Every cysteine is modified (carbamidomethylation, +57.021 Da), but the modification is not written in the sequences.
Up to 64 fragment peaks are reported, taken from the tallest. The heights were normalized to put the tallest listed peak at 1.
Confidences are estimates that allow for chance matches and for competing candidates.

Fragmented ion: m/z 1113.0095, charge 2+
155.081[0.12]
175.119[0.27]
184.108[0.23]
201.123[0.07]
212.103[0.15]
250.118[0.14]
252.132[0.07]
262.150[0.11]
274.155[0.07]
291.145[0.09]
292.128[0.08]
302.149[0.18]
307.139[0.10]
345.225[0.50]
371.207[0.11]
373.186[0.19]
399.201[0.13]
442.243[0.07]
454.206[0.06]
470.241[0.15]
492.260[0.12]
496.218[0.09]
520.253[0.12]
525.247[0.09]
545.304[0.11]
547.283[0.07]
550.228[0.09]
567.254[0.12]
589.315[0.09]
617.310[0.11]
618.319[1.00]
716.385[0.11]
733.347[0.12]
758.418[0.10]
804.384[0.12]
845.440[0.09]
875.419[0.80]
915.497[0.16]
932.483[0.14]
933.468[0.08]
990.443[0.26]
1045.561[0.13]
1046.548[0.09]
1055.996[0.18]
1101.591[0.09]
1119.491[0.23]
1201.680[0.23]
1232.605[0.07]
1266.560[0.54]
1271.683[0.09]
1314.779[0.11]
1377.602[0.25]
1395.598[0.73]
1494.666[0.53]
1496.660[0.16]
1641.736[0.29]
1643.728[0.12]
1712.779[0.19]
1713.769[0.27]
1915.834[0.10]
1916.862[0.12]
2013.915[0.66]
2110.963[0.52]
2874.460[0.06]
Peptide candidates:
* NPPGFAFVEFEDAADASDAVR (prob. 99%)
PTMs: none
Formula: C99H141N25O34
Theoretical neutral mass: 2224.0073 Da
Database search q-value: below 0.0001
Neutral mass: 2224.004 Da
Annotation:
618.32: y(6)
875.42: y(9)
1395.60: y(13)
2013.92: y(19)
1266.56: y(12)
1494.67: y(14)
2110.96: y(20)
345.23: y(3)
1641.74: y(15)
175.12: y(1)
1713.77: y(16) isotope
990.44: y(10)
1377.60: y(13)-H2O
1119.49: y(11)
184.11: a(2)
1712.78: y(16)
373.19: int PGFA
1056.00: y(20)++
302.15: int PGF
470.24: int PPGFA
212.10: b(2)
399.20: int PPGF
1916.86: y(18)
520.25: int PGFAF
804.38: y(8)
155.08: int PG
567.25: b(6)-NH3
733.35: y(7)
617.31: int PPGFAF
496.22: b(5)-NH3
291.15: b(3)-H2O
292.13: b(3)-NH3
442.24: y(4)-H2O
547.28: y(5)
252.13: int PPG

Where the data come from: Species: Schistosoma mansoni. Recorded for this sample: material: male head; time: adult, 45 days after mouse infection; sex: male. The digesting enzyme was trypsin.